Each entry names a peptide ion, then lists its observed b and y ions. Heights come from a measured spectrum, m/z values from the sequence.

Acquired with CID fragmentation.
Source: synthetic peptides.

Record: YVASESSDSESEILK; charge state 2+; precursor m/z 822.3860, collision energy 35
260.197(4) y2
263.139(14) b2
334.176(12) b3
373.281(7) y3
403.219(5) y7++
421.208(5) b4
502.324(7) y4
504.248(2) y9++
550.251(13) b5
589.356(17) y5
612.286(2) y11++
637.283(7) b6
655.802(3) y12++
691.320(35) y13++
718.398(9) y6
724.315(2) b7
740.854(3) y14++
805.430(25) y7
839.342(7) b8
920.457(27) y8
926.374(3) b9
1007.489(41) y9
1055.416(7) b10
1094.521(100) y10
1142.448(3) b11
1223.564(28) y11
1271.491(7) b12
1310.596(45) y12
1381.633(71) y13
1384.575(10) b13
1480.701(2) y14
1497.659(9) b14

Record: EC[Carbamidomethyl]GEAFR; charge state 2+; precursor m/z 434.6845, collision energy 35
175.119(14) y1
290.081(7) b2
290.148(7) y5++
322.187(60) y2
347.102(1) b3
370.163(2) y6++
393.224(100) y3
476.145(1) b4
522.267(9) y4
547.182(1) b5
579.289(49) y5
694.250(1) b6
739.319(1) y6

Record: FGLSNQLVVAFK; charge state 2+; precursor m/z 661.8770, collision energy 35
205.097(5) b2
294.181(21) y2
318.181(9) b3
338.723(1) y6++
365.218(60) y3
405.213(6) b4
459.774(3) y8++
464.287(77) y4
503.290(3) y9++
519.256(5) b5
559.832(43) y10++
563.355(32) y5
588.343(10) y11++
647.315(7) b6
676.439(36) y6
760.399(5) b7
804.498(23) y7
859.467(26) b8
918.541(49) y8
958.536(35) b9
1005.573(100) y9
1029.573(19) b10
1118.657(6) y10
1175.678(7) y11
1176.641(21) b11

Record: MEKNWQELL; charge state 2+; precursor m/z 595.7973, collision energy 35
245.186(11) y2
252.118(1) b4++
261.090(10) b2
345.157(1) b5++
374.229(4) y3
389.185(5) b3
409.187(3) b6++
473.708(18) b7++
502.287(9) y4
503.228(7) b4
530.250(100) b8++
530.277(100) y8++
688.366(4) y5
689.308(8) b5
802.409(7) y6
817.366(17) b6
930.504(20) y7
946.409(19) b7
1059.493(10) b8
1059.547(10) y8

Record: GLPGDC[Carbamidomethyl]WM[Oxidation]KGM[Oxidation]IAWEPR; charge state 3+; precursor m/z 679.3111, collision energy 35
201.111(1) y3++
268.166(1) b3
272.172(27) y2
325.187(2) b4
329.669(1) y5++
386.211(2) y6++
401.214(10) y3
440.214(3) b5
459.729(4) y7++
488.239(4) y8++
552.287(6) y9++
559.742(4) b10++
587.294(37) y4
600.245(7) b6
625.805(13) y10++
633.259(21) b11++
658.331(100) y5
689.801(15) b12++
718.844(6) y11++
725.320(44) b13++
771.415(19) y6
786.324(4) b7
798.860(21) y12++
818.359(20) b14++
884.884(25) y14++
918.450(4) y7
975.472(4) y8
989.952(1) y16++
1061.454(2) b9
1118.476(1) b10
1265.511(1) b11
1436.681(1) y11
1449.632(1) b13
1596.712(1) y12

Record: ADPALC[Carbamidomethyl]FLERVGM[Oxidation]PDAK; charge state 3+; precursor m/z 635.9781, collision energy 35
187.071(2) b2
218.150(3) y2
284.124(2) b3
333.177(1) y3
355.161(2) b4
367.181(1) y7++
430.230(6) y4
445.232(5) y8++
468.245(10) b5
509.753(8) y9++
566.295(2) y10++
577.265(4) y5
587.290(18) b10++
628.276(2) b6
639.829(1) y11++
665.335(5) b12++
719.844(28) y12++
733.355(4) y7
738.852(6) b13++
775.344(2) b7
776.387(10) y13++
811.905(9) y14++
844.892(4) b15++
860.431(100) y15++
888.428(3) b8
889.456(3) y8
917.945(1) y16++
1017.471(1) b9
1018.499(1) y9
1131.583(1) y10
1173.572(1) b10
1272.641(1) b11
1329.662(1) b12

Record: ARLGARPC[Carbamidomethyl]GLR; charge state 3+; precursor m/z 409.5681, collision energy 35
171.118(2) b3++
173.116(1) y3++
175.119(19) y1
228.146(13) b2
235.148(2) b5++
253.131(2) y4++
288.203(3) y2
301.658(30) y5++
313.198(48) b6++
341.230(4) b3
345.224(17) y3
361.725(4) b7++
379.708(22) y6++
398.251(62) b4
415.227(3) y7++
441.740(7) b8++
443.737(51) y8++
469.288(20) b5
470.251(37) b9++
500.279(100) y9++
505.255(26) y4
526.793(60) b10++
578.330(2) y10++
602.308(54) y5
625.389(1) b6
722.442(1) b7
758.409(1) y6
829.446(1) y7
886.468(1) y8
939.494(1) b9

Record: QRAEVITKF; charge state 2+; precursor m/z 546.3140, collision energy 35
166.086(2) y1
243.127(1) b4++
285.167(2) b2
292.661(1) b5++
294.181(17) y2
304.194(1) y5++
349.203(1) b6++
356.204(1) b3
368.716(1) y6++
395.229(18) y3
399.727(5) b7++
463.775(12) b8++
482.285(1) y8++
485.247(12) b4
508.313(6) y4
584.315(20) b5
607.381(6) y5
697.399(100) b6
736.424(1) y6
798.447(89) b7
807.461(2) y7
926.542(9) b8
963.562(1) y8

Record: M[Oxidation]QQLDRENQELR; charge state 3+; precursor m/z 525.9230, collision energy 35
175.119(2) y1
209.126(1) y3++
273.156(1) y4++
276.101(16) b2
288.203(33) y2
330.177(1) y5++
394.690(3) b6++
394.698(3) y6++
404.160(11) b3
417.246(10) y3
459.211(4) b7++
472.749(29) y7++
516.232(7) b8++
517.244(7) b4
530.263(9) y8++
545.304(8) y4
586.805(75) y9++
632.271(4) b5
644.783(19) b10++
650.834(100) y10++
659.347(6) y5
701.325(1) b11++
714.863(19) y11++
788.372(5) b6
788.390(5) y6
917.415(1) b7
944.491(1) y7
1031.458(1) b8
1159.516(1) b9
1288.559(1) b10

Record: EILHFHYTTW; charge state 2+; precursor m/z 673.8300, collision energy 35
205.097(17) y1
243.134(7) b2
306.145(64) y2
354.161(1) y5++
356.218(3) b3
389.206(6) b6++
407.193(11) y3
470.737(16) b7++
493.277(15) b4
496.225(11) y7++
521.261(26) b8++
552.767(37) y8++
570.256(20) y4
571.785(100) b9++
609.309(10) y9++
640.345(12) b5
707.315(13) y5
777.404(51) b6
854.383(30) y6
940.468(51) b7
991.442(30) y7
1041.515(46) b8
1104.526(16) y8
1142.563(16) b9
1217.610(1) y9

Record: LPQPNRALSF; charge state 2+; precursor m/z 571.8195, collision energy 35
166.086(3) y1
211.144(5) b2
253.118(20) y2
297.174(1) y5++
339.203(9) b3
353.703(1) b6++
366.202(1) y3
389.222(8) b7++
402.722(1) y7++
436.255(1) b4
437.239(2) y4
445.764(18) b8++
466.751(6) y8++
489.280(24) b9++
515.277(100) y9++
550.298(4) b5
593.341(3) y5
706.399(2) b6
707.383(3) y6
777.437(6) b7
804.436(98) y7
890.521(24) b8
932.495(18) y8
977.553(5) b9
1029.548(2) y9

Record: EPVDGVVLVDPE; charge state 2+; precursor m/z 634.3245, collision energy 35
227.103(2) b2
245.113(28) y2
326.171(1) b3
360.140(68) y3
441.198(1) b4
459.209(5) y4
498.219(1) b5
572.293(13) y5
597.288(9) b6
671.361(7) y6
696.356(12) b7
770.429(1) y7
809.440(8) b8
827.451(1) y8
908.509(100) b9
942.478(2) y9
1023.536(39) b10
1041.546(3) y10
1120.589(2) b11
1138.599(1) y11

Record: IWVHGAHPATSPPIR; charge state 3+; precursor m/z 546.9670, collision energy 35
175.119(1) y1
193.132(1) y3++
241.658(1) y4++
285.174(1) y5++
288.203(1) y2
297.163(3) b5++
300.171(15) b2
332.682(1) b6++
335.698(1) y6++
371.216(1) y7++
385.256(1) y3
399.239(3) b3
401.211(3) b7++
419.743(22) y8++
449.738(2) b8++
482.309(6) y4
485.256(8) b9++
488.272(2) y9++
523.791(3) y10++
535.780(4) b10++
536.298(5) b4
552.301(2) y11++
569.341(4) y5
579.296(1) b11++
593.319(1) b5
620.831(38) y12++
664.357(2) b6
670.365(100) y13++
670.388(100) y6
732.891(1) b14++
741.425(3) y7
763.405(5) y14++
801.415(16) b7
838.478(6) y8
898.468(1) b8
969.505(1) b9
975.537(1) y9
1046.574(1) y10
1103.596(1) y11
1157.585(1) b11